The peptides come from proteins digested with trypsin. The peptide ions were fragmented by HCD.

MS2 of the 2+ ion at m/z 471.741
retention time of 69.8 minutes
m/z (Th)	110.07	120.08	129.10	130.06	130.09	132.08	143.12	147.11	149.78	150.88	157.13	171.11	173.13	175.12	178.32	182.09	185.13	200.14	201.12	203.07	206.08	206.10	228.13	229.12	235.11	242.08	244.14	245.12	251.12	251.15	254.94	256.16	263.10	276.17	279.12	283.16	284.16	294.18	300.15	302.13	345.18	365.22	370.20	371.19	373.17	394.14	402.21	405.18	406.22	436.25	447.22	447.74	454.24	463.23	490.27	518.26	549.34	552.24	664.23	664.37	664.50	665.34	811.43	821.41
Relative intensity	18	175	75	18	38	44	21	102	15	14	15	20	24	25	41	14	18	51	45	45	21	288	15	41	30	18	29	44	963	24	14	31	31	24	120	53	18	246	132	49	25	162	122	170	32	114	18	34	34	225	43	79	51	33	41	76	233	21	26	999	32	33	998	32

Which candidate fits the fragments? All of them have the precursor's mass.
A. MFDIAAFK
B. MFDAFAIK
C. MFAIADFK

A; MFDIAAFK.

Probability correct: 99%
Fragment assignments: immonium F = 120.08; y1-H2O = 129.10; y1-NH3 = 130.09; y1 = 147.11; internal-IA-CO = 157.13; internal-IA = 185.13; internal-DI-CO = 201.12; internal-DI = 229.12; internal-FD-CO = 235.11; a2 = 251.12; internal-IAA = 256.16; internal-FD = 263.10; y2-H2O = 276.17; b2 = 279.12; y2 = 294.18; internal-DIA = 300.15; y3 = 365.22; internal-DIAA = 371.19; b3 = 394.14; y7²⁺ = 406.22; y4 = 436.25; internal-FDIA = 447.22; parent-NH3²⁺ = 463.23; y5 = 549.34; y6 = 664.37; y7 = 811.43